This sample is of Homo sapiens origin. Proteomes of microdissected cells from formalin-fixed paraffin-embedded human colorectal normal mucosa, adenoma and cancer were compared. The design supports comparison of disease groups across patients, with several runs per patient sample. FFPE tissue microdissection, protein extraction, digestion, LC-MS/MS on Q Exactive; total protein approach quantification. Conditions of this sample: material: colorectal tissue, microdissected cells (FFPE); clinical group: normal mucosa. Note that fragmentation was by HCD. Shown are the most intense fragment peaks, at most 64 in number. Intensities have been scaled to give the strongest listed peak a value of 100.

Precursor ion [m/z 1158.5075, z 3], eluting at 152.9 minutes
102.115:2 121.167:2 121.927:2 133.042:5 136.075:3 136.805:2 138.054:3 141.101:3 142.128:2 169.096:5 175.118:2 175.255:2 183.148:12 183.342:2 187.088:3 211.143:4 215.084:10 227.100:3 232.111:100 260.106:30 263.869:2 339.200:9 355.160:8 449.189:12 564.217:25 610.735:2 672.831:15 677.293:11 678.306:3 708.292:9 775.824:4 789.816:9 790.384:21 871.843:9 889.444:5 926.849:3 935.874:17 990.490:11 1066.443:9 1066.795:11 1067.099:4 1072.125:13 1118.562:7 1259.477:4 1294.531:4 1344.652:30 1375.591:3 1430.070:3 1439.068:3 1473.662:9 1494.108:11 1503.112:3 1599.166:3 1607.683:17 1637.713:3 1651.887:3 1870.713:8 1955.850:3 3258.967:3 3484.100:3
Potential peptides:
  C[Carbamidomethyl]VPIQQC[Carbamidomethyl]GC[Carbamidomethyl]YHN[Deamidated]GVYYEPEQTVLIDNC[Carbamidomethyl]R (65%)
  C[Carbamidomethyl]VPIQQC[Carbamidomethyl]GC[Carbamidomethyl]YHNGVYYEPEQTVLIDNC[Carbamidomethyl]R with an M+1 precursor (10%)
  C[Carbamidomethyl]VPIQQ[Deamidated]C[Carbamidomethyl]GC[Carbamidomethyl]YHNGVYYEPEQTVLIDNC[Carbamidomethyl]R (5%)
  C[Carbamidomethyl]VPIQ[Deamidated]QC[Carbamidomethyl]GC[Carbamidomethyl]YHNGVYYEPEQTVLIDNC[Carbamidomethyl]R (5%)
Protein: IgGFc-binding protein (FCGBP, Q9Y6R7); Organism: Homo sapiens
Peak assignments (first sequence):
102.115 2 none
121.167 2 none
121.927 2 none
133.042 5 a(1)+
136.075 3 immonium Y
136.805 2 none
138.054 3 none
141.101 3 none
142.128 2 none
169.096 5 none
175.118 2 y(1)+
175.255 2 none
183.148 12 internal-PI-CO
183.342 2 none
187.088 3 none
211.143 4 internal-PI
215.084 10 none
227.100 3 internal-EP
232.111 100 a(2)+
260.106 30 b(2)+
263.869 2 none
339.200 9 internal-PIQ
355.160 8 internal-PEQ
449.189 12 y(3)+
564.217 25 y(4)+
610.735 2 none
672.831 15 y(11)++
677.293 11 y(5)+
678.306 3 none
708.292 9 none
775.824 4 none
789.816 9 none
790.384 21 y(6)+
871.843 9 none
889.444 5 y(7)+
926.849 3 none
935.874 17 none
990.490 11 y(8)+
1066.443 9 none
1066.795 11 none
1067.099 4 none
1072.125 13 y(26)+++
1118.562 7 y(9)+
1259.477 4 none
1294.531 4 y(21)++
1344.652 30 y(11)+
1375.591 3 none
1430.070 3 y(23)-NH3++
1439.068 3 none
1473.662 9 y(12)+
1494.108 11 y(24)-NH3++
1503.112 3 none
1599.166 3 y(26)-NH3++
1607.683 17 y(26)++
1637.713 3 none
1651.887 3 none
1870.713 8 none
1955.850 3 none
3258.967 3 none
3484.100 3 none